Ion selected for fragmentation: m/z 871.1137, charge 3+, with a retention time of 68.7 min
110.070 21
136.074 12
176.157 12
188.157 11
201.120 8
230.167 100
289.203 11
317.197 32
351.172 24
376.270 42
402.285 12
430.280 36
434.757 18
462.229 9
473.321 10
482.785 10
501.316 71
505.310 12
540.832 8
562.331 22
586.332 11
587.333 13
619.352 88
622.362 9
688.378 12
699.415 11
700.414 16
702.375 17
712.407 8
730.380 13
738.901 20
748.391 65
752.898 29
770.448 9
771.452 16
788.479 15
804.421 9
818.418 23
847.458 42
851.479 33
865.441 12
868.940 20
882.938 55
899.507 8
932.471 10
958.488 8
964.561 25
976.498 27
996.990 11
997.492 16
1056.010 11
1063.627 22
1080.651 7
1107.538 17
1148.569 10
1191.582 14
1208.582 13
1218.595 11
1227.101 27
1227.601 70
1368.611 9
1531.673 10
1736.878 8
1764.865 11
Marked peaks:
  376.270 y1
  505.310 y2
  562.331 y3
  619.352 y4
  748.391 y5
  847.458 y6
  976.498 y7
  1107.538 y8
  1208.582 y9
  1368.611 y10
  1531.673 y11
  1056.010 y16++
  317.197 b1
  430.280 b2
  501.316 b3
  712.407 b5
  434.757 b6++
  1080.651 b8
  540.832 b8++
  622.362 b9++
  702.375 b10++
  752.898 b11++
  818.418 b12++
  1764.865 b13
  882.938 b13++
  932.471 b14++
  996.990 b15++
  730.380 y5-H2O
  958.488 y7-H2O
  851.479 b6-NH3
  964.561 b7-NH3
  482.785 b7-NH3++
  1063.627 b8-NH3
  289.203 a1
  402.285 a2
  473.321 a3
  1736.878 a13
  865.441 parent-NH3+++
  136.074 imm(Y)
  230.167 whole tag
  997.492 b15++ 13C
Candidates:
  (tmt)-SLAPNRIVYC(cam)TMEVEGGEK(tmt) (prob. 0.99)
Elemental formula: C107[13C]8H189N27[15N]2O35S2
Monoisotopic mass: 2610.3551 Da
Mass error: -13.7 ppm
Cleavages seen: 16 of 18
Protein match: Calcium-dependent secretion activator 1 (Cadps, Q80TJ1)
Residues: 410-428
Residues the ladder does not order: P4-N5, I7-V8

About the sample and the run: Sample from Mus musculus. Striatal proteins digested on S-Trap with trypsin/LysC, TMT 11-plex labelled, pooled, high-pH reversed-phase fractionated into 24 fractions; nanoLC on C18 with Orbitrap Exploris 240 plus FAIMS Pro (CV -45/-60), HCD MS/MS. Experimental condition: run type: fraction series; material: striatum; mixed conditions: vehicle + L-dopa and sitagliptin + L-dopa; fraction: fraction 01. The digesting enzyme was trypsin. Mass spectrometer Orbitrap Exploris 240, fragmentation HCD.